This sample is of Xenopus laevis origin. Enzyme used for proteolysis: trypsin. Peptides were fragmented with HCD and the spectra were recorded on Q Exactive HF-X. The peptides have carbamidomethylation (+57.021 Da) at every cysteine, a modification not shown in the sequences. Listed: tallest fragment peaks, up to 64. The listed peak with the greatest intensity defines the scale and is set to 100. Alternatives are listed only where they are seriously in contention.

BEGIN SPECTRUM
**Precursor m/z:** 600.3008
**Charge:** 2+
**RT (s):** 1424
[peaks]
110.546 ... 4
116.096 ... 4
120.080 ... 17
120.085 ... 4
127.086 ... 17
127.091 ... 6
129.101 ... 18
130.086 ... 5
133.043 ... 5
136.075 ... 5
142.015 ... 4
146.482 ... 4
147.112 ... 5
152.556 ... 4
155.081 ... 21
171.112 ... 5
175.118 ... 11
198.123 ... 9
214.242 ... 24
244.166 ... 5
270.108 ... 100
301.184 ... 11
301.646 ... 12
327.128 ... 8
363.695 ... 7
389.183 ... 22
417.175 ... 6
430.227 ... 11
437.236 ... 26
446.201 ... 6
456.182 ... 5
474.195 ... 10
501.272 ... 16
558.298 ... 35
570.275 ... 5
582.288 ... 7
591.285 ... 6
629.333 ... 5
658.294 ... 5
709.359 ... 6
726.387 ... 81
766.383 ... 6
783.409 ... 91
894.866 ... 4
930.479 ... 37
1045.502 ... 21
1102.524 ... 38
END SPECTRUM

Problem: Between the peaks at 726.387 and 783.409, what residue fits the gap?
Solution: Gap of 57.022 observed, consistent with residue mass 57.021 for glycine (G).

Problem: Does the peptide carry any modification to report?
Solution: Modifications to report: none.

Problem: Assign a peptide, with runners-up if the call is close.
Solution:
- PGDFGPAGPAGTR, 90%

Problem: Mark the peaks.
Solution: immonium F = 120.08 | a2+ = 127.09 | b2+ = 155.08 | y1+ = 175.12 | b3+ = 270.11 | y8++ = 363.70 | a4+ = 389.18 | b4+ = 417.18 | a5+ = 446.20 | b5-H2O+ = 456.18 | b5+ = 474.20 | y5+ = 501.27 | y6+ = 558.30 | precursor-H2O++ = 591.29 | y7+ = 629.33 | y8-NH3+ = 709.36 | y8+ = 726.39 | y9-NH3+ = 766.38 | y9+ = 783.41 | y10+ = 930.48 | y11+ = 1045.50 | y12+ = 1102.52

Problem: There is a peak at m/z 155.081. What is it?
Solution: m/z 155.081 is b2+: the first 2 residues (PG), charge 1+.